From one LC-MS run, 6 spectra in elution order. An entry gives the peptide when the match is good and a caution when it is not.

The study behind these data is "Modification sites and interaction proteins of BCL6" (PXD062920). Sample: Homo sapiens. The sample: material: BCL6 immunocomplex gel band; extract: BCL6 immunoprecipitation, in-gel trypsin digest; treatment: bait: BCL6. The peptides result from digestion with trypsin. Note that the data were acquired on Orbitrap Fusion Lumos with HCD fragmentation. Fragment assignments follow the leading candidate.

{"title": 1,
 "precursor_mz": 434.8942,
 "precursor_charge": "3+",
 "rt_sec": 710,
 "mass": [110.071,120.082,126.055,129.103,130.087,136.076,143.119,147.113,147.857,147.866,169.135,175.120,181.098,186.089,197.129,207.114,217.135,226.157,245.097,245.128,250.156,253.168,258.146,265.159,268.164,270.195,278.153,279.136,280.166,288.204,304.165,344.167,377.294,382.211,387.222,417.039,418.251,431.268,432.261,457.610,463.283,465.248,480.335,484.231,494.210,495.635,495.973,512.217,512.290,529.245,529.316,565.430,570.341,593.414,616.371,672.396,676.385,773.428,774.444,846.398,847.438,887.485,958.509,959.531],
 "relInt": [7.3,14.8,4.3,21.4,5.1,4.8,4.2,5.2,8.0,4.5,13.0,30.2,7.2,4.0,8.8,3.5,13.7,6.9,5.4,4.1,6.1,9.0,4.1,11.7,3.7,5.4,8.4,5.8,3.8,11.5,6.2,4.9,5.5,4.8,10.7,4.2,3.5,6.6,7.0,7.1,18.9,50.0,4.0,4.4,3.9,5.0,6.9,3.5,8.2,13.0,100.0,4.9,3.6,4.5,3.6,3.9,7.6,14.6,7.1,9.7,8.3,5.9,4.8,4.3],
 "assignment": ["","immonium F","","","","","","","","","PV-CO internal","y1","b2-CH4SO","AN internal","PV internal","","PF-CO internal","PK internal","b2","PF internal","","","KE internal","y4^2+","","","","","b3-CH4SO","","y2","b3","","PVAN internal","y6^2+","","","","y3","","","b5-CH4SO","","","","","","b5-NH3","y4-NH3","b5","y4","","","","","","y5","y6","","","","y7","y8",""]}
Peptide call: M[Oxidation]PVANPFPKER via the M+1 peak
Confidence: 98%
Runners-up: none
Modifications: oxidation on M1 | Theoretical neutral mass: 1300.6598 Da | Species: Homo sapiens | Neutral mass: 1301.661 Da (M+1 peak)

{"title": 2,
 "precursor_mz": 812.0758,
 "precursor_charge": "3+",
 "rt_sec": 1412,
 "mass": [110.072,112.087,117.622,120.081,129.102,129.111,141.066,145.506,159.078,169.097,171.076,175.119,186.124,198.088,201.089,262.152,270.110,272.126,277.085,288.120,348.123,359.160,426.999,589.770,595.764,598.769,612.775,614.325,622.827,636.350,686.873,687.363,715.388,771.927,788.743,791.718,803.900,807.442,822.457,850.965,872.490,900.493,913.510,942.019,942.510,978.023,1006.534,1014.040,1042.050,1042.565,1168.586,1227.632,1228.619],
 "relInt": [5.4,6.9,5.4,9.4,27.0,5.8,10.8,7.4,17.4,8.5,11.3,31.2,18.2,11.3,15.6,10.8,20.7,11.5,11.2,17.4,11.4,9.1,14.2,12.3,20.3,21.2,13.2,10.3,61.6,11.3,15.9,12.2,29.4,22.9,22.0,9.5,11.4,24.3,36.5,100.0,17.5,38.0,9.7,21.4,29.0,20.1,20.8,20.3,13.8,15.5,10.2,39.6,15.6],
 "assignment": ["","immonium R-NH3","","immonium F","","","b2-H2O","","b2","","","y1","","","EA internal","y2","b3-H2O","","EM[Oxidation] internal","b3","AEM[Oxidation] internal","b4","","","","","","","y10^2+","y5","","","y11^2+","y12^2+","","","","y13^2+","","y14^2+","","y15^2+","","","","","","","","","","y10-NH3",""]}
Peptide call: ASEAEM[Oxidation]VSAIK[Carbamidomethyl]PPREEFLNSR
Confidence: 70%
Runners-up: none
Neutral mass: 2433.206 Da

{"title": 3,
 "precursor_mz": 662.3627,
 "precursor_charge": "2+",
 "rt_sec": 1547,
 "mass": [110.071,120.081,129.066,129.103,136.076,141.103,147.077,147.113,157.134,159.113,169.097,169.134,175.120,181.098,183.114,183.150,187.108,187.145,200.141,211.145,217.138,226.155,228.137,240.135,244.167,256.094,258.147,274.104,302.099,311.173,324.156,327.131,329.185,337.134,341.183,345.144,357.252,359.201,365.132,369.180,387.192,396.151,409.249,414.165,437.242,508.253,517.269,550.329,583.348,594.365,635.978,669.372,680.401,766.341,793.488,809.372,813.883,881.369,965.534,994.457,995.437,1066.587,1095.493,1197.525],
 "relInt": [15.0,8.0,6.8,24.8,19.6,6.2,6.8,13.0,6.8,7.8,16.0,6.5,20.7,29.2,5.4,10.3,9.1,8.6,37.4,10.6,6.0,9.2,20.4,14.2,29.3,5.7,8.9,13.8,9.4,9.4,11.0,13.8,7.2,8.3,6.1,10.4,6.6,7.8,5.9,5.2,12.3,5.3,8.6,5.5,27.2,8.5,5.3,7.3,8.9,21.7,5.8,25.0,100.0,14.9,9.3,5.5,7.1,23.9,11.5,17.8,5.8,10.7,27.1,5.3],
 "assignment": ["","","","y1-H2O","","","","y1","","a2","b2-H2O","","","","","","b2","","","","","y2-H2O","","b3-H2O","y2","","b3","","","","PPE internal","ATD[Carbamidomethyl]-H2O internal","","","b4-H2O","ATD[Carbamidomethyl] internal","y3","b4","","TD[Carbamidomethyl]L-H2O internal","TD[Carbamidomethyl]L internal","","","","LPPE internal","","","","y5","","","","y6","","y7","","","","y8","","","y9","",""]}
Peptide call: VSATD[Carbamidomethyl]LPPELPK
Confidence: 90%
Runners-up: none
Modifications: carbamidomethylation on D5 | Theoretical neutral mass: 1322.7082 Da | Mass error: +2.0 ppm | Species: Homo sapiens | Neutral mass: 1322.711 Da

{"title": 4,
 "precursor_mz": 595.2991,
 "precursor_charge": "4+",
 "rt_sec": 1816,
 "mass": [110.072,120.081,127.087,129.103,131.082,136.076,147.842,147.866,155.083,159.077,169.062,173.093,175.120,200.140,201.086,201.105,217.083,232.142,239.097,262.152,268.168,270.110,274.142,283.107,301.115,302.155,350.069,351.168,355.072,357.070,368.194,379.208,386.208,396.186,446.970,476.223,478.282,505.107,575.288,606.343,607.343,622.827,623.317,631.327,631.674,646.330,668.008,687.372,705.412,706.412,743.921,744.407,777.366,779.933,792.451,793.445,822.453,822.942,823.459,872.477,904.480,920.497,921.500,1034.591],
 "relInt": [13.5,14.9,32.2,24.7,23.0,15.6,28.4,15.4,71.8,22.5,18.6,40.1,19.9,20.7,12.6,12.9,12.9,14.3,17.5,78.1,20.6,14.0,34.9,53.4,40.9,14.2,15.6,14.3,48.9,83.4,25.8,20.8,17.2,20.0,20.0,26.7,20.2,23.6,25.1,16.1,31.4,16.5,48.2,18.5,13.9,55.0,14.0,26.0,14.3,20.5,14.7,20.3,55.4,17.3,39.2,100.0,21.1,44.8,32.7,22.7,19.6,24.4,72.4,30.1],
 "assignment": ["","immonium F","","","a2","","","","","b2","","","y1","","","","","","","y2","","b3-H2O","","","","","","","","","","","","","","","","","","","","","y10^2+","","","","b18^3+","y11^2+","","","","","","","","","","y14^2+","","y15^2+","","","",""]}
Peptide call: ASEAEM[Oxidation]VSAIKPPREEFLN[Deamidated]SR
Confidence: 55%
Runners-up: none
Neutral mass: 2377.167 Da

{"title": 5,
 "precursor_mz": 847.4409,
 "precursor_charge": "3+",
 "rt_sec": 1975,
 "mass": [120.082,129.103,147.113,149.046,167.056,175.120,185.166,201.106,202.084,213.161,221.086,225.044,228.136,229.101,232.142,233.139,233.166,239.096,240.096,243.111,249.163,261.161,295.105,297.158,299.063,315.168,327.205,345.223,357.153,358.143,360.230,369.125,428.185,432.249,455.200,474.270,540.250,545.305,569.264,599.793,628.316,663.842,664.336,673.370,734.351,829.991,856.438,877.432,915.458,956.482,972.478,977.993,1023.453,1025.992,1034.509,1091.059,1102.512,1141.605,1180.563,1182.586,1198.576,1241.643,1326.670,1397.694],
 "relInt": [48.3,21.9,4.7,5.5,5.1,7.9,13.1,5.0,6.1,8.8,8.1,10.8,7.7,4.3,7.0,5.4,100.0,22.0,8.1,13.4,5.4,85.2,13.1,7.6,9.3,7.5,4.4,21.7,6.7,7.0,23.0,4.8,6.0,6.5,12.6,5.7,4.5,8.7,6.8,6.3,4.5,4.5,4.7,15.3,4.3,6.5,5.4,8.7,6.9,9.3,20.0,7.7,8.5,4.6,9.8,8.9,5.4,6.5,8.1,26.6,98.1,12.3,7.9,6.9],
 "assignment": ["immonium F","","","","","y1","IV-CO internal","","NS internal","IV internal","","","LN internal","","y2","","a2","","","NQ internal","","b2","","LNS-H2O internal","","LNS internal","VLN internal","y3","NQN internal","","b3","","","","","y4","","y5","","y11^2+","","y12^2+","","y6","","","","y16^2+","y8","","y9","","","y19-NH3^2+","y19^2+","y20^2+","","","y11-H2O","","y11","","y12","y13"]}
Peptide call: FIVLNSLNQNAKPEGP[Oxidation]EQAELGR
Confidence: 70%
Runners-up: none
Neutral mass: 2539.301 Da

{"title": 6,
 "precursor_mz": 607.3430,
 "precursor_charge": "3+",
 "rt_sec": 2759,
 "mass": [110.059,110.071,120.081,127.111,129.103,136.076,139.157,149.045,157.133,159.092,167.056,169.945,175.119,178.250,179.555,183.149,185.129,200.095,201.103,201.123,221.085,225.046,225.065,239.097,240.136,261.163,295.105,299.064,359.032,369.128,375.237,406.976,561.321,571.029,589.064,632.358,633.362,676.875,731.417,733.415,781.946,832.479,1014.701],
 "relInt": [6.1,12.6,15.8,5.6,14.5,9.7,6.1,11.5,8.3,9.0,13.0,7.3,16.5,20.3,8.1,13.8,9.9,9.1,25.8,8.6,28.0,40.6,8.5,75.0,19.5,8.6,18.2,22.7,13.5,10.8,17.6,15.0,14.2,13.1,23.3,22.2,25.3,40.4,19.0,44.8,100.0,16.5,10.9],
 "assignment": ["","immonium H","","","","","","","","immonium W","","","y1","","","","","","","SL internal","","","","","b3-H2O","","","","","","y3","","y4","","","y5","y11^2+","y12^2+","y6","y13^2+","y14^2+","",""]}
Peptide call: GSLPLSAH[Carbamidomethyl]GIVVAWLSR
Confidence: 70%
Runners-up: none
Neutral mass: 1819.007 Da